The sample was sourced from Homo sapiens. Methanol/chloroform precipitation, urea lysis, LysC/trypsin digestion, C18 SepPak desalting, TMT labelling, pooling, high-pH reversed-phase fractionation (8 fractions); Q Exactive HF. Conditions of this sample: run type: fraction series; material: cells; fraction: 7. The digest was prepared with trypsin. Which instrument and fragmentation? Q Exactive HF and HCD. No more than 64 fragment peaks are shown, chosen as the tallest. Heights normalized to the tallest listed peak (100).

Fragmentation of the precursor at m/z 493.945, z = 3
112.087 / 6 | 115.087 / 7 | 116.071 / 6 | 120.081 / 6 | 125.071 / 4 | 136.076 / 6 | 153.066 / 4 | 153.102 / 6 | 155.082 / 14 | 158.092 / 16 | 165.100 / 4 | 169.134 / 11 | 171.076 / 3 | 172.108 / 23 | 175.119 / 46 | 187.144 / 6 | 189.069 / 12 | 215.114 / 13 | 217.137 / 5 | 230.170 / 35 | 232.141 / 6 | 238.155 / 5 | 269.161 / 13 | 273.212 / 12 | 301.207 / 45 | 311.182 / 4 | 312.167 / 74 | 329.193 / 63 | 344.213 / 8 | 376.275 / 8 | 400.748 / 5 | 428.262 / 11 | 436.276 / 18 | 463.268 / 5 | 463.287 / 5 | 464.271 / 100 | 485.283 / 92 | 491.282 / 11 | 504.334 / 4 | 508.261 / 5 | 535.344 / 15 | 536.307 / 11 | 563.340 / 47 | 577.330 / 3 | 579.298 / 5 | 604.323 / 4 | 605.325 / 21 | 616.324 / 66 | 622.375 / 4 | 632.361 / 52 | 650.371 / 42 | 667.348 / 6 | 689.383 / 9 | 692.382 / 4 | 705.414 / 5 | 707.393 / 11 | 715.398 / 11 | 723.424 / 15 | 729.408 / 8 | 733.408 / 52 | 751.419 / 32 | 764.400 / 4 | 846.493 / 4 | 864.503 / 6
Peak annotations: 175.119 -> y1, 232.141 -> y2, 329.193 -> y3, 165.100 -> y3 2+, 428.262 -> y4, 485.283 -> y5, 616.324 -> y6, 729.408 -> y7, 301.207 -> b1, 464.271 -> b2, 563.340 -> b3, 650.371 -> b4, 751.419 -> b5, 864.503 -> b6, 158.092 -> y1-NH3, 215.114 -> y2-NH3, 311.182 -> y3-H2O, 312.167 -> y3-NH3, 632.361 -> b4-H2O, 733.408 -> b5-H2O, 846.493 -> b6-H2O, 273.212 -> a1, 436.276 -> a2, 535.344 -> a3, 622.375 -> a4, 723.424 -> a5, 155.082 -> int(PG), 189.069 -> int(MG), 112.087 -> immonium R-NH3, 136.076 -> immonium Y, 230.170 -> whole tag
Best candidate: (tmt)-AYVSTLMGVPGR, confident, 99%
Mods: a TMT 6/10/11-plex tag on the N-terminus | Formula: C63[13C]4H111N16[15N]O18S | Theoretical neutral mass: 1478.8118 Da | Share of listed intensity explained: 79% | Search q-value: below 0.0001 | Precursor neutral mass: 1478.813 Da | Order not fixed by the main ion series: none